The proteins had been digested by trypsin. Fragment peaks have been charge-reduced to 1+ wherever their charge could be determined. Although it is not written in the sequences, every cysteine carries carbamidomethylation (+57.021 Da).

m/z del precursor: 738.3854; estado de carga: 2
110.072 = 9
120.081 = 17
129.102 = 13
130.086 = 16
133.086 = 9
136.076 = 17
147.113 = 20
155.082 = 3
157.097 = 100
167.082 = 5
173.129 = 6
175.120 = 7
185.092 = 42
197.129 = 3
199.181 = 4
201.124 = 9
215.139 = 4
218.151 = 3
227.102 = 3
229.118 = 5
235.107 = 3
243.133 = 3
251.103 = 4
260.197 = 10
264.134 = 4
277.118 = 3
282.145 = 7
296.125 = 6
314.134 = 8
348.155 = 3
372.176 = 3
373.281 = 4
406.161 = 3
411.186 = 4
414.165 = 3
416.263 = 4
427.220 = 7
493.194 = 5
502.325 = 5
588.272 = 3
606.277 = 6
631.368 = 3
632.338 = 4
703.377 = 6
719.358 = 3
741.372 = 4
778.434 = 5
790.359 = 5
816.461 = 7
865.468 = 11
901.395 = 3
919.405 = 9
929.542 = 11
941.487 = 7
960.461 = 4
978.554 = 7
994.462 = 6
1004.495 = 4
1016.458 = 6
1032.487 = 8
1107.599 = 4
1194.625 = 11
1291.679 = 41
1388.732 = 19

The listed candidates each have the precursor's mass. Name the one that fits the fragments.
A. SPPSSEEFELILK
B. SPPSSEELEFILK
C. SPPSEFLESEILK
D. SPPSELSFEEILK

D

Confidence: 0.99
Peak assignments: y_1 = 147.113 | y_2 = 260.197 | y_3 = 373.281 | y_4 = 502.325 | y_5 = 631.368 | y_6 = 778.434 | y_7 = 865.468 | y_8 = 978.554 | y_9 = 1107.599 | y_10 = 1194.625 | y_11 = 1291.679 | y_12 = 1388.732 | b_2 = 185.092 | b_3 = 282.145 | y_1-H2O = 129.102 | y_1-NH3 = 130.086 | b_2-H2O = 167.082 | b_3-H2O = 264.134 | a_2 = 157.097 | int LS-CO = 173.129 | int LS = 201.124 | int EL-CO = 215.139 | int SF = 235.107 | int EL = 243.133 | int FE = 277.118 | int PSE-H2O = 296.125 | int PSE = 314.134 | int EEI = 372.176 | int FEE = 406.161 | int PPSE = 411.186 | int PSEL = 427.220 | int SFEE = 493.194 | Imm-F = 120.081